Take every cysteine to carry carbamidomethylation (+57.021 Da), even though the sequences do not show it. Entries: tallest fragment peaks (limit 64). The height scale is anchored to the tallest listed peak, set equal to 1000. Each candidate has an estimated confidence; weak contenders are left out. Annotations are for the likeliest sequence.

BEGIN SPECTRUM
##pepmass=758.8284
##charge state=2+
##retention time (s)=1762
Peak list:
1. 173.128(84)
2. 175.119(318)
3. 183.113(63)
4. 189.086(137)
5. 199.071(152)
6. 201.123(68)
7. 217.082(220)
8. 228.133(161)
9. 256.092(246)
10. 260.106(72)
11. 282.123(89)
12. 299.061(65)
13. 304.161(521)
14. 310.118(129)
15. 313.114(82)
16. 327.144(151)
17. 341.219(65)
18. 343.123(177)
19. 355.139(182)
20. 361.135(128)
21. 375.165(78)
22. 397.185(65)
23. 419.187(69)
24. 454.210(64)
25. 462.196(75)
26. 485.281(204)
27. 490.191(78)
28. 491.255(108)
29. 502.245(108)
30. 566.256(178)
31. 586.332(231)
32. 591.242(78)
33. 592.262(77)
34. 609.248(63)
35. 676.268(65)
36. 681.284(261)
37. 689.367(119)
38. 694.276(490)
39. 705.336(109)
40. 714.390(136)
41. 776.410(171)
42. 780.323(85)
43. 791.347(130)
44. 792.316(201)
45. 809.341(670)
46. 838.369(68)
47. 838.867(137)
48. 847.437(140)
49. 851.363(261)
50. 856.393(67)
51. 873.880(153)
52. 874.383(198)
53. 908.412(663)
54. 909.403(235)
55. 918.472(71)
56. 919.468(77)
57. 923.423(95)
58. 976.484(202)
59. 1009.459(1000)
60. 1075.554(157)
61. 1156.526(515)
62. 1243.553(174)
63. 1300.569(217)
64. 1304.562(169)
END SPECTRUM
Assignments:
175.119  y1 +R
304.161  y2 +E
419.187  y3 +D
566.256  y4 +F
681.284  y5 +D
809.341  y6 +Q
908.412  y7 +V
1009.459  y8 +T
1156.526  y9 +F
1243.553  y10 +S
1300.569  y11 +G
217.082  b2 +DT
361.135  b4 +GS
609.248  b6 +FT
792.316  y6-NH3
199.071  b2-H2O
256.092  b3-H2O
343.123  b4-H2O
490.191  b5-H2O
591.242  b6-H2O
189.086  a2
173.128  TV-CO internal
183.113  TV-H2O internal
201.123  TV internal
228.133  VQ internal
Top hit: DTGSFTVQDFDER (99%)
Error: -3.6 ppm | Cleavages seen: 11 of 12 | Precursor neutral mass: 1515.642 Da | Order taken from the database: D1-T2

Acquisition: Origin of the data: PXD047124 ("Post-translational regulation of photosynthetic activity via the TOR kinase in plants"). In terms of species, the sample is from Nicotiana benthamiana. Sample conditions: material: leaf; treatment: AZD-8055 (TOR inhibitor); dose: 10 µM. The proteins had been digested by trypsin. Recorded with HCD fragmentation (instrument: Q Exactive).